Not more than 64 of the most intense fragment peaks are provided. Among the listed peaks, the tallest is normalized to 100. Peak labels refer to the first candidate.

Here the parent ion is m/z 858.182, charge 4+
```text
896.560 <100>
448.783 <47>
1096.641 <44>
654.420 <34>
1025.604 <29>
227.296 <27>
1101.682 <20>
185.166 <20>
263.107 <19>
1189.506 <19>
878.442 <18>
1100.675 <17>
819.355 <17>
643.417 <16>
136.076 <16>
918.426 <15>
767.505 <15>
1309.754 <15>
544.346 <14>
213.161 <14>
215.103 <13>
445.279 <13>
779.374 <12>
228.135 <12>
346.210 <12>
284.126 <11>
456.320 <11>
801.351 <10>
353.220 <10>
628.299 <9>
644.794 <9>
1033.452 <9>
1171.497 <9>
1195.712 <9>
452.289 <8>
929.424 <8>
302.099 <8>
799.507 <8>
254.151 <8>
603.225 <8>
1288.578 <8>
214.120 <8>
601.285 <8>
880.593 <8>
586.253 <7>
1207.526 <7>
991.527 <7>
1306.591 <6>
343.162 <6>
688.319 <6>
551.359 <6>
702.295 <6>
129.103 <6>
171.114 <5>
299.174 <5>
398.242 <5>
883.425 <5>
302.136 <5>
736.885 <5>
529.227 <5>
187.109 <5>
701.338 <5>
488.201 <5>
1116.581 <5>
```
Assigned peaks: y4 346.210; y5 +V 445.279; y6 +V 544.346; y7 +V 643.417; y9 +GV 799.507; y10 +P 896.560; y10²⁺ 448.783; y11 +E 1025.604; y12 +A 1096.641; y13 +V 1195.712; y14 +N 1309.754; b2 +LV 213.161; b6 601.285; b7 +S 688.319; b8 +M 819.355; b9 +V 918.426; b10 +D 1033.452; b12 +SS 1207.526; b13 +V 1306.591; y1-H2O 129.103; b8-H2O 801.351; b12-H2O 1189.506; b13-H2O 1288.578; a2 185.166; internal VA 171.114; internal VS 187.109; internal NV 214.120; internal VD 215.103; internal IN 228.135; internal PGV 254.151; internal EPG 284.126; internal VGAA 299.174; internal EGD 302.099; internal VDS 302.136; internal DIN 343.162; internal PGVV 353.220; internal INVA 398.242; internal PGVVV 452.289; internal PGVVVV 551.359
Best candidate: LVSEGDSMVDSSVVDSVDADINVAEPGVVVVGAAK
Conf.: near certain
Alternative assignments: none close
PTMs: none; Formula: C145H241N37O56S; Share of listed intensity explained: 66%; Bonds covered: 18 of 34; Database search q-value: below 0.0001; Order taken from the database: L1-V2, S3-D6, V14-I21, G27-V28, G32-K35

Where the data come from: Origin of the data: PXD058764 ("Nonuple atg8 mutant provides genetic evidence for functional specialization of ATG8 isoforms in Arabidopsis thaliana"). Taxonomy: Arabidopsis thaliana. Conditions of this sample: strain: Col-0; material: seedlings, 7-day-old; extract: streptavidin pull-down of biotinylated proteins, on-bead trypsin digest. The peptides come from proteins digested with trypsin. Fragment spectra were generated by HCD and measured on Orbitrap Exploris 480.